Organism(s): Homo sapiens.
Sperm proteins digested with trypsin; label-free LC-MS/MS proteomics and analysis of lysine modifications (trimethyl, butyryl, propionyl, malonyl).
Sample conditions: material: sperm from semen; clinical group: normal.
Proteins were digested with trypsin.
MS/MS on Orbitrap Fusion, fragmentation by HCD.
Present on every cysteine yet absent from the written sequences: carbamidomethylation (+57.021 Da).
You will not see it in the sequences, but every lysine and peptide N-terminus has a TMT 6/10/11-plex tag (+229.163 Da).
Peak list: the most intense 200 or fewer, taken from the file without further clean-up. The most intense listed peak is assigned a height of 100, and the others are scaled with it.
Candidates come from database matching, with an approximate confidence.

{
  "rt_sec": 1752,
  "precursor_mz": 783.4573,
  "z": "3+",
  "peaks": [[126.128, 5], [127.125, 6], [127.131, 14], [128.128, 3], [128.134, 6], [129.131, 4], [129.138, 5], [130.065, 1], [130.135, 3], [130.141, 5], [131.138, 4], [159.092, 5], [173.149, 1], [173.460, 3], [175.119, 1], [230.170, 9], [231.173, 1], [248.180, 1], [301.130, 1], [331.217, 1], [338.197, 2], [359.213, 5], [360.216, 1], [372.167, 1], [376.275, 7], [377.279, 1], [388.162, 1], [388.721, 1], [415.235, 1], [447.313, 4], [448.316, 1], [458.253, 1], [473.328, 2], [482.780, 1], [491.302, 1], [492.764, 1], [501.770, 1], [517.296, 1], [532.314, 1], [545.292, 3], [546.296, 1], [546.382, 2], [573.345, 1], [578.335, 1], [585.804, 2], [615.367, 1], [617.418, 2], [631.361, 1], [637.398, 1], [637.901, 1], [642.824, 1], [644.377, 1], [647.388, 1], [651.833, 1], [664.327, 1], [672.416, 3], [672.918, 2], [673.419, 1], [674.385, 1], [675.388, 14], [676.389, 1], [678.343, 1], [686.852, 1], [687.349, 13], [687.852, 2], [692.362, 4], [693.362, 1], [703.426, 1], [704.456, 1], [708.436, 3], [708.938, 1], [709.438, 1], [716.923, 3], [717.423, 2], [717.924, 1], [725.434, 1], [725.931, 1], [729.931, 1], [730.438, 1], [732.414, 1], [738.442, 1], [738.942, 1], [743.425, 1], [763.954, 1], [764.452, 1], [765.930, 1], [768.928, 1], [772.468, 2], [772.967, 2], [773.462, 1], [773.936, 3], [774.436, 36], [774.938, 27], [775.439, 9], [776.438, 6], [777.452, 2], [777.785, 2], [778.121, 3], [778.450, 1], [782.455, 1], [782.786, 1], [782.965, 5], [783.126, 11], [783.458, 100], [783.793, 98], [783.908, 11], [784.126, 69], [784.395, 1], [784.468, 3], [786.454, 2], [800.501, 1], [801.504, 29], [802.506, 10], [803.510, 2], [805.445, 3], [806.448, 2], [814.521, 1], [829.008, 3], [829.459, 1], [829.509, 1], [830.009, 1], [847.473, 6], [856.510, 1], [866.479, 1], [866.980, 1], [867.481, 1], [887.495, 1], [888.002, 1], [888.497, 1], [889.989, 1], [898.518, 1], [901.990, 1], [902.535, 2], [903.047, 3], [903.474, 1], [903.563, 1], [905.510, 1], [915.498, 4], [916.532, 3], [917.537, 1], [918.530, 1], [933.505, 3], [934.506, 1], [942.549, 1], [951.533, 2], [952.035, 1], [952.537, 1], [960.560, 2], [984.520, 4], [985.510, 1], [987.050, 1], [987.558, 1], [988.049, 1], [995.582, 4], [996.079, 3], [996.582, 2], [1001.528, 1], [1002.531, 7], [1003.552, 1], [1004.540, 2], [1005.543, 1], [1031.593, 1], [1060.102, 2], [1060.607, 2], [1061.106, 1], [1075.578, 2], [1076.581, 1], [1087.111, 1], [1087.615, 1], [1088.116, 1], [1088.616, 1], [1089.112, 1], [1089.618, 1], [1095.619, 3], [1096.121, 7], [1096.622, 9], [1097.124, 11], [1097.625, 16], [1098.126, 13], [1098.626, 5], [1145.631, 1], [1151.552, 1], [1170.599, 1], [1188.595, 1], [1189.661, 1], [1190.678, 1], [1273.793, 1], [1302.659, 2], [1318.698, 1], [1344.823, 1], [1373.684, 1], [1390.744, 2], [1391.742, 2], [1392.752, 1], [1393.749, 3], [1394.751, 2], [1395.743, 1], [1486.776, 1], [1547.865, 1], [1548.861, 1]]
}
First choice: EWFLQAAKDPSAVAK (99%)
Modified residues: only the fixed ones
Chemical formula: C101[13C]12H177N22[15N]3O28
Precursor mass error: -0.3 ppm
Intensity explained: 70%
Organism: Homo sapiens
Observed mass: 2347.350 Da
Stretches of unproven order: none
Peaks accounted for: 783.458 prec+++, 783.793 prec+++ M+1, 784.126 prec+++ M+2, 774.436 b9++, 801.504 y6, 774.938 b9++ M+1, 127.131 reporter ion, 802.506 y6 M+1, 775.439 b9++ M+2, 230.170 cleaved tag, 376.275 y1, 127.125 reporter ion, 128.134 reporter ion, 130.141 reporter ion, 359.213 b1, 126.128 reporter ion, 159.092 immonium W, 129.138 reporter ion, 129.131 reporter ion, 915.498 b5-H2O, 131.138 reporter ion, 995.582 y14++, 447.313 y2, 692.362 b3, 128.128 reporter ion, 716.923 b8++, 933.505 b5, 545.292 b2, 130.135 reporter ion, 996.079 y14++ M+1, 916.532 y7, 829.008 y12++, 805.445 b4, 778.121 prec-H2O+++ M+2, 708.436 y10++, 902.535 y13++, 996.582 y14++ M+2, 717.423 b8++ M+1, 1004.540 b6, 777.452 prec-H2O+++, 951.533 b13++, 777.785 prec-H2O+++ M+1, 546.382 y3, 772.468 y11++, 803.510 y6 M+2, 772.967 y11++ M+1, 617.418 y4, 1075.578 b7, 806.448 b4 M+1, 778.450 prec-H2O+++ M+3, 901.990 b12++, 637.398 y8++, 934.506 b5 M+1, 952.035 b13++ M+1, 708.938 y10++ M+1, 866.479 b11++, 987.050 b14++, 1547.865 b9, 693.362 b3 M+1, 917.537 y7 M+1, 829.509 y12++ M+1, 331.217 a1, 987.558 b14++ M+1, 1548.861 b9 M+1, 763.954 y11-NH3++, 866.980 b11++ M+1, 704.456 y5, 952.537 b13++ M+2, 615.367 AAKD internal, 517.296 a2, 905.510 a5, 1005.543 b6 M+1, 377.279 y1 M+1, 1076.581 b7 M+1, 830.009 y12++ M+2, 546.296 b2 M+1, 764.452 y11-NH3++ M+1, 867.481 b11++ M+2, 448.316 y2 M+1, 360.216 b1 M+1, 637.901 y8++ M+1, 1344.823 y9, 231.173 cleaved tag M+1, 717.924 b8++ M+2, 898.518 y7-H2O, 709.438 y10++ M+2, 1273.793 y8